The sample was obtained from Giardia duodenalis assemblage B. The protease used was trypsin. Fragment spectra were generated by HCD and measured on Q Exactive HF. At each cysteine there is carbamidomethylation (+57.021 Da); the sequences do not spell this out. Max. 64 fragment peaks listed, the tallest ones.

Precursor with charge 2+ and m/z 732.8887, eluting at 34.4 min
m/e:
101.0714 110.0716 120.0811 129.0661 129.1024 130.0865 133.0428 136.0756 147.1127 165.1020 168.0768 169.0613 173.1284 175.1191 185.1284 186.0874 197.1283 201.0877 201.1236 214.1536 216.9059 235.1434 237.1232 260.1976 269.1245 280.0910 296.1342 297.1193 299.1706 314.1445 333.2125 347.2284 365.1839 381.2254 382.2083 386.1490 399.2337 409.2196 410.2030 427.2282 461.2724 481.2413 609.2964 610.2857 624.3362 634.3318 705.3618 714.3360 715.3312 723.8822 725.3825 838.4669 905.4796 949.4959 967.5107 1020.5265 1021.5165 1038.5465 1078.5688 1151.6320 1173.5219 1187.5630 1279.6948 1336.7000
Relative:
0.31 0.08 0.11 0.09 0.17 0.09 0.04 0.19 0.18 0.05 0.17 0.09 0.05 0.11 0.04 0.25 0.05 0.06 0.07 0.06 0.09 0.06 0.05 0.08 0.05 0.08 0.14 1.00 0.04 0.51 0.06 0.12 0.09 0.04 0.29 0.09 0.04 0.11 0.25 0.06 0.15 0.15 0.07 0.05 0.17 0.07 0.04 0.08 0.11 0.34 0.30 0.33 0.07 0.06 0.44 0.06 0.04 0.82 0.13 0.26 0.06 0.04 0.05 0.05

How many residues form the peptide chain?
A total of 13 residues.

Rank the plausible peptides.
QGQIAELTYNSIK (prob. 99%)

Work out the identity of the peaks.
a1+ at 101.0714, y1-H2O+ at 129.1024, y1-NH3+ at 130.0865, Imm-Y at 136.0756, y1+ at 147.1127, b2-H2O+ at 168.0768, b2-NH3+ at 169.0613, internal-SI-CO at 173.1284, internal-IA at 185.1284, b2+ at 186.0874, internal-AE at 201.0877, internal-SI at 201.1236, y2+ at 260.1976, b3-H2O+ at 296.1342, b3-NH3+ at 297.1193, internal-GQI at 299.1706, b3+ at 314.1445, y3+ at 347.2284, a4+ at 399.2337, b4-H2O+ at 409.2196, b4-NH3+ at 410.2030, b4+ at 427.2282, y4+ at 461.2724, b5-NH3+ at 481.2413, b6-H2O+ at 609.2964, b6-NH3+ at 610.2857, y5+ at 624.3362, parent-H2O++ at 723.8822, y6+ at 725.3825, y7+ at 838.4669, y8-H2O+ at 949.4959, y8+ at 967.5107, y9-H2O+ at 1020.5265, y9-NH3+ at 1021.5165, y9+ at 1038.5465, y10+ at 1151.6320, b11-H2O+ at 1187.5630, y11+ at 1279.6948, y12+ at 1336.7000

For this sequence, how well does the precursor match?
Referenced to the computed m/z of 732.8883, the error is +0.6 ppm.